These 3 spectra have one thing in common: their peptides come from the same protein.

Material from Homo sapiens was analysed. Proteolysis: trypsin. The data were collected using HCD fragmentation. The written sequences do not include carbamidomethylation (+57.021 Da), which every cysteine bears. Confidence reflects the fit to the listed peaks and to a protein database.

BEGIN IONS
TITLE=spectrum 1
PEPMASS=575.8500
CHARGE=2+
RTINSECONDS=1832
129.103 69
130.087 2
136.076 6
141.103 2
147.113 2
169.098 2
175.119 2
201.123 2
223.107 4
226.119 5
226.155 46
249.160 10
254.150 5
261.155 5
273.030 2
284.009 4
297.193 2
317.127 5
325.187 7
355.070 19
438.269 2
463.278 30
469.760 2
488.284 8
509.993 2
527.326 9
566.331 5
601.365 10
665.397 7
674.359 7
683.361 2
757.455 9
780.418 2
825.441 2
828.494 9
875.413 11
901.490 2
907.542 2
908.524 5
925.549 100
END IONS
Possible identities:
  PKPAGVLGAVNK, very strong, 99%
Annotation: 147.113 -> y(1), 261.155 -> y(2), 488.284 -> y(5), 601.365 -> y(6), 757.455 -> y(8), 828.494 -> y(9), 925.549 -> y(10), 463.278 -> y(10)++, 527.326 -> y(11)++, 226.155 -> b(2), 129.103 -> y(1)-H2O, 130.087 -> y(1)-NH3, 908.524 -> y(10)-NH3, 141.103 -> PA-CO internal, 169.098 -> PA internal, 226.119 -> PAG internal, 297.193 -> KPA internal, 325.187 -> PAGV internal, 438.269 -> PAGVL internal

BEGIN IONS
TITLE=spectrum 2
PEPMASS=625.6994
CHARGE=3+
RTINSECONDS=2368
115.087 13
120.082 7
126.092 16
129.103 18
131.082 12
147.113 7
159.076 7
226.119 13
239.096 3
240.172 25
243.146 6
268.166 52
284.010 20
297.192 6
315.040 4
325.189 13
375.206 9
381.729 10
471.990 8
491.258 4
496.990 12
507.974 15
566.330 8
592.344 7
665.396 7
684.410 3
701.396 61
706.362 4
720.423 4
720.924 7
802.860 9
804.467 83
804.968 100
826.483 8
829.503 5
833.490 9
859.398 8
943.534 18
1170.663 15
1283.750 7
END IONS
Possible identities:
  (+42.01)-PKPAGVLGAVNKPLSATGR, very strong, 99%
Annotation: 491.258 -> y(5), 701.396 -> y(7), 943.534 -> y(9), 1170.663 -> y(12), 1283.750 -> y(13), 720.423 -> y(15)++, 804.467 -> y(17)++, 268.166 -> b(2), 592.344 -> b(6), 381.729 -> b(8)++, 833.490 -> b(9), 684.410 -> b(14)-NH3++, 240.172 -> a(2), 131.082 -> SA-CO internal, 159.076 -> SA internal, 226.119 -> PAG internal, 243.146 -> NK internal, 297.192 -> KPA internal, 325.189 -> PAGV internal, 804.968 -> y(17)++ 13C

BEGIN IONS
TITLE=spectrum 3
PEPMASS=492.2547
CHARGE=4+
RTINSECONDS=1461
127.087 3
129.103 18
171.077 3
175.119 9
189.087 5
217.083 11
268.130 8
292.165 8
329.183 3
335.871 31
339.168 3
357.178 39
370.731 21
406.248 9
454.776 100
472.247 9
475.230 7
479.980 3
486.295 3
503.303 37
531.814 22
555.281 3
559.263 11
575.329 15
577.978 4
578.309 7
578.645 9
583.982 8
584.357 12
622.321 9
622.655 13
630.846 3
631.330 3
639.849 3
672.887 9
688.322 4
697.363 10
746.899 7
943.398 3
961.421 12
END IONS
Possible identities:
  TDEKVDESGPPAPSKPRR, very strong, 99%
Annotation: 175.119 -> y(1), 370.731 -> y(6)++, 406.248 -> y(7)++, 454.776 -> y(8)++, 503.303 -> y(9)++, 335.871 -> y(9)+++, 531.814 -> y(10)++, 575.329 -> y(11)++, 639.849 -> y(12)++, 697.363 -> y(13)++, 746.899 -> y(14)++, 583.982 -> y(16)+++, 622.321 -> y(17)+++, 217.083 -> b(2), 688.322 -> b(6), 961.421 -> b(9), 630.846 -> y(12)-H2O++, 555.281 -> b(5)-H2O, 943.398 -> b(9)-H2O, 189.087 -> a(2), 339.168 -> SGPP internal, 622.655 -> y(17)+++ 13C

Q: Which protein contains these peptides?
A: Sister chromatid cohesion protein PDS5 homolog A (PDS5A, Q29RF7).

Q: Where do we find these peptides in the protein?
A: PKPAGVLGAVNK (1135-1146), PKPAGVLGAVNKPLSATGR (1135-1153), TDEKVDESGPPAPSKPRR (1253-1270).

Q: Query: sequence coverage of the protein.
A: The protein has 1337 residues and they cover 37 of them (3%).